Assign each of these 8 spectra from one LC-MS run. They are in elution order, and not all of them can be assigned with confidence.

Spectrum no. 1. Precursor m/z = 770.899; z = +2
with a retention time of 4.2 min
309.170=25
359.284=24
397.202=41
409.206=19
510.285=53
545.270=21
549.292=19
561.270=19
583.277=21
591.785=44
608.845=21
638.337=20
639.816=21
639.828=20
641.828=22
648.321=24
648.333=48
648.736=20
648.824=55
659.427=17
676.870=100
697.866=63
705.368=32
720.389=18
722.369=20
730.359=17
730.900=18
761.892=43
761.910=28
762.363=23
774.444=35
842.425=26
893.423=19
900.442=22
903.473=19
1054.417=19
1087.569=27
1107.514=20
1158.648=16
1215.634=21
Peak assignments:
mz,ion
659.43,y5+
774.44,y6+
903.47,y7+
676.87,y11++
720.39,y12++
638.34,b6+
591.79,b10++
648.32,b11++
697.87,b12++
583.28,b10-NH3++
639.82,b11-NH3++
761.89,prec-H2O++
Assignment: TSHALQEDD[Carbamidomethyl]KLVK - 0.30; else TSHALQEDDK[Carbamidomethyl]LVK - 0.15; else TSHALQED[Carbamidomethyl]DKLVK - 0.05
Localization is not certain.
Precursor neutral mass: 1539.783 Da

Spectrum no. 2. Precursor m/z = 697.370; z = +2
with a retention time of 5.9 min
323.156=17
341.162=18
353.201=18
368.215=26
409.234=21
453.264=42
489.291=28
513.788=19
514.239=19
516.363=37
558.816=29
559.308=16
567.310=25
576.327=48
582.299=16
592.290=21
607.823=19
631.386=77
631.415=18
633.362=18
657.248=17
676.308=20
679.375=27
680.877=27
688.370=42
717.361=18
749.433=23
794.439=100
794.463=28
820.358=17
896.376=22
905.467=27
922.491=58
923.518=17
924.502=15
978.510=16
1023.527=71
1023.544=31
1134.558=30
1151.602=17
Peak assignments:
mz,ion
794.44,y6+
922.49,y7+
1023.54,y8+
1151.60,y9+
905.47,y7-NH3+
Assignment: ELQTQYD[Carbamidomethyl]ALKK - 0.50; else ELQTQYDALK[Carbamidomethyl]K - 0.20
Localization is not certain.
Precursor neutral mass: 1392.725 Da

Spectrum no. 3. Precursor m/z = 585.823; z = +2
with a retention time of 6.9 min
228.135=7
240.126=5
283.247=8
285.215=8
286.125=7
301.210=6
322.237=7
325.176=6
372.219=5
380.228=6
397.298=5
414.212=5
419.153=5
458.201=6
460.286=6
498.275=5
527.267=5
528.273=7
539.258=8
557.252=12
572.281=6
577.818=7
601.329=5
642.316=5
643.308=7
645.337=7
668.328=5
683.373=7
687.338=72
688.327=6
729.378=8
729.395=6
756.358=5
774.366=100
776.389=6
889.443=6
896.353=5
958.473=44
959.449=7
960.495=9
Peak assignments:
mz,ion
687.34,y5+
774.37,y6+
958.47,y8+
756.36,y6-H2O+
Assignment: VLAISPEE[Carbamidomethyl]QK - 0.20; else VLAISPE[Carbamidomethyl]EQK - 0.20
Localization is not certain.
Precursor neutral mass: 1169.631 Da

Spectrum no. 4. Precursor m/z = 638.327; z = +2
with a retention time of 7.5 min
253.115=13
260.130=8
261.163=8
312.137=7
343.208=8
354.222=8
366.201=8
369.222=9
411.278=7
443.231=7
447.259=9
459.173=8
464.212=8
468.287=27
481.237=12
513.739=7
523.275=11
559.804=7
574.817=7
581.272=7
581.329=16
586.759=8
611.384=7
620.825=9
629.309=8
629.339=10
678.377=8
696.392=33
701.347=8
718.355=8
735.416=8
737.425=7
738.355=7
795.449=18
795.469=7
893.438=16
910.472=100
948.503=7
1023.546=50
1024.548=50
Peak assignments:
mz,ion
696.39,y5+
795.45,y6+
910.47,y7+
1023.55,y8+
678.38,y5-H2O+
893.44,y7-NH3+
629.31,prec-H2O++
1024.55,y8+ iso1
Assignment: DHLDVLDVH[Carbamidomethyl]R - 0.30; else DHLDVLD[Carbamidomethyl]VHR - 0.10
Localization is not certain.
Precursor neutral mass: 1274.639 Da

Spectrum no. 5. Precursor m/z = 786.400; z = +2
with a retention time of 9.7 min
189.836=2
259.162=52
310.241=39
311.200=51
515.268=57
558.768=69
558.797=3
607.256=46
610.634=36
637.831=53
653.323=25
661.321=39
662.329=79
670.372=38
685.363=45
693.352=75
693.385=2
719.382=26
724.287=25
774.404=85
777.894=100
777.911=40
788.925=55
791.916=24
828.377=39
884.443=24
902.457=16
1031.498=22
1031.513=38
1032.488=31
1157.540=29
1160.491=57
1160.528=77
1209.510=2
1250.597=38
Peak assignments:
mz,ion
661.32,y5+
774.40,y6+
902.46,y7+
1031.50,y8+
1160.53,y9+
884.44,y7-H2O+
653.32,b6-NH3+
777.89,prec-NH3++
Assignment: IGQLEEQLEQE[Carbamidomethyl]AK - 0.20; else IGQLEEQLE[Carbamidomethyl]QEAK - 0.15
Localization is not certain.
Precursor neutral mass: 1570.785 Da

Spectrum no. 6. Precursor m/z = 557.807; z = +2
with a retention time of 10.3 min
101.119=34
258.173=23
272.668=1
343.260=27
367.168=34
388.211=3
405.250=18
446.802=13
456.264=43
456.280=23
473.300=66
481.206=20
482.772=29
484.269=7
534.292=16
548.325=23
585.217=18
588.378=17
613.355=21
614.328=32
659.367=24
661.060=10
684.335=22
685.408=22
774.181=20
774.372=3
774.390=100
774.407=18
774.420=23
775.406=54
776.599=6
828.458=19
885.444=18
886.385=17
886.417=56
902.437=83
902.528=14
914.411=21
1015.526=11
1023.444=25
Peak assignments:
mz,ion
659.37,y5+
774.39,y6+
902.44,y7+
1015.53,y8+
456.26,y4-NH3+
Assignment: VLQDWNALR - 0.35; else VIGAGKSW[Dioxidation]HK - 0.25
The fragments do not clearly separate these candidates.
Precursor neutral mass: 1113.599 Da

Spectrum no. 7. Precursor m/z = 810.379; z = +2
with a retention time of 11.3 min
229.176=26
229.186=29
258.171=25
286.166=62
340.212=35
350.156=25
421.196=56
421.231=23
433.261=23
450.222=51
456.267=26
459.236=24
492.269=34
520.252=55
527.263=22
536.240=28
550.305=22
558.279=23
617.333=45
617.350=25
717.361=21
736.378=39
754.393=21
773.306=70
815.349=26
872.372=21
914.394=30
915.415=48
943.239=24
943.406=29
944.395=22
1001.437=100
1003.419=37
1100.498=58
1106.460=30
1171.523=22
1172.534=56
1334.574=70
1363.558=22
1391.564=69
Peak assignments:
mz,ion
617.33,y5+
754.39,y6+
1001.44,y8+
717.36,y12++
520.25,b5+
1003.42,b9+
1100.50,b10+
Assignment: DAVYAVSC[Carbamidomethyl]HPYQPL - 0.45
Precursor neutral mass: 1618.743 Da

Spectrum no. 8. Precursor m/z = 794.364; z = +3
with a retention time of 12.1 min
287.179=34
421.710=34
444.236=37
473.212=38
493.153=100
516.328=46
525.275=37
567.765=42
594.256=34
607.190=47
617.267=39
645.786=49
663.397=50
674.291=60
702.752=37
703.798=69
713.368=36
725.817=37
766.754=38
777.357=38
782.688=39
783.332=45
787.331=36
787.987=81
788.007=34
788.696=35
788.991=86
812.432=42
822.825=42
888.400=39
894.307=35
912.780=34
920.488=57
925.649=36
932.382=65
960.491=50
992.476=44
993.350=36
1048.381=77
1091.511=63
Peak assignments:
mz,ion
674.29,y11++
888.40,b15++
Assignment: TC[Carbamidomethyl]LRSRGTTEMPQPC[Carbamidomethyl]EAEEK isolated at M+1 - 0.20; else QAW[Trp->Kynurenin]KSYSHVDVM[Oxidation]QNIMDPDP - 0.10
Precursor neutral mass: 2380.070 Da (M+1 peak)

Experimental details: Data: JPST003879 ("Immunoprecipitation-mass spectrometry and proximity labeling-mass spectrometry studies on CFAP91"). In terms of species, the sample is from Mus musculus. Experimental condition: method: nanoLC-MS/MS, timsTOF Pro. Digestion of the proteins employed trypsin.